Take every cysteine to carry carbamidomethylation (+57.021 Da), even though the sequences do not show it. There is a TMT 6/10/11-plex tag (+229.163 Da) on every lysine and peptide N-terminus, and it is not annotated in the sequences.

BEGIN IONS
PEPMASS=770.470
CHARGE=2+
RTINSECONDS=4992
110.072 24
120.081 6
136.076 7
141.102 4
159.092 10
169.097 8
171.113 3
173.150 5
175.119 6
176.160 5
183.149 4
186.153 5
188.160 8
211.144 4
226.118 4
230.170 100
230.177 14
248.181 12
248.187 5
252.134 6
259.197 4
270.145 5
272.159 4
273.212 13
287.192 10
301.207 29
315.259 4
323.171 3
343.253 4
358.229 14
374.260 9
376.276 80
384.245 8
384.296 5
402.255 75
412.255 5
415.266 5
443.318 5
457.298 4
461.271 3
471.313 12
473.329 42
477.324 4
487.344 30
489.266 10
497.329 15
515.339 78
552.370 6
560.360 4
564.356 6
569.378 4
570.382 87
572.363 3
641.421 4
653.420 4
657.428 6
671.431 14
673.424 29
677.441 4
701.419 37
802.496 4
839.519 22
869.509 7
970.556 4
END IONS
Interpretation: ATLWPATPPK - 0.99
Mods: only the fixed ones | Elemental formula: C68[13C]8H120N14[15N]2O17 | Calculated mass: 1538.9226 Da | Intensity explained: 75% | Cleavages seen: 8 of 9 | Protein: Uncharacterized protein C6orf132 (C6orf132, Q5T0Z8)
Marked peaks: 376.28 (y1) | 473.33 (y2) | 570.38 (y3) | 671.43 (y4) | 839.52 (y6) | 301.21 (b1) | 402.26 (b2) | 515.34 (b3) | 701.42 (b4) | 869.51 (b6) | 970.56 (b7) | 552.37 (y3-H2O) | 653.42 (y4-H2O) | 384.25 (b2-H2O) | 497.33 (b3-H2O) | 273.21 (a1) | 374.26 (a2) | 487.34 (a3) | 673.42 (a4) | 141.10 (int(PA-CO)) | 169.10 (int(PA)) | 252.13 (int(PAT-H2O)) | 270.15 (int(PAT)) | 159.09 (immonium W) | 230.17 (whole tag)

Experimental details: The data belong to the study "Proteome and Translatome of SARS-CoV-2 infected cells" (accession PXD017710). The sample was obtained from Homo sapiens. Recorded for this sample: run type: fraction series; material: cells; fraction: 8. Protease for the digest: trypsin. These are HCD spectra acquired on Q Exactive HF.